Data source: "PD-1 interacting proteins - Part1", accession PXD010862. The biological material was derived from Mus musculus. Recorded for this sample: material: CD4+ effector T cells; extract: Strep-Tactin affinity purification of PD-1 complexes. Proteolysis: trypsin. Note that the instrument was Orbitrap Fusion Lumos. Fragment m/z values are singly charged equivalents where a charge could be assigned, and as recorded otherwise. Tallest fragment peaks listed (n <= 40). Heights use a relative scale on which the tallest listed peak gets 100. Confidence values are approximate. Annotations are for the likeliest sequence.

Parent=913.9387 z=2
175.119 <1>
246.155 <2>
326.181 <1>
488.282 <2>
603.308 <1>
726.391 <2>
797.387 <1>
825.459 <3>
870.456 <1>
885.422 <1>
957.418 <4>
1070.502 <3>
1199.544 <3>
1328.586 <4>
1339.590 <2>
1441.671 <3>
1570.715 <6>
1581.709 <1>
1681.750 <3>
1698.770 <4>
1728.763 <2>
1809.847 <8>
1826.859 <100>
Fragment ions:
175.12  y1
246.16  y2
488.28  y4
603.31  y5
797.39  y6
870.46  b7
957.42  y7
1070.50  y8
1199.54  y9
1328.59  y10
1339.59  b10
1441.67  y11
1570.72  y12
1581.71  b12
1681.75  y13-NH3
1698.77  y13
1826.86  p
Ranking:
1) KQELEEIC[Carbamidomethyl]H[Carbamidomethyl]DLEAR - 90%
Formula: C75H123N23O28S
Theoretical neutral mass: 1825.8629 Da
Intensity explained: 89%
Backbone bonds with an ion: 12 of 13
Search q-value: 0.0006
Neutral mass: 1825.863 Da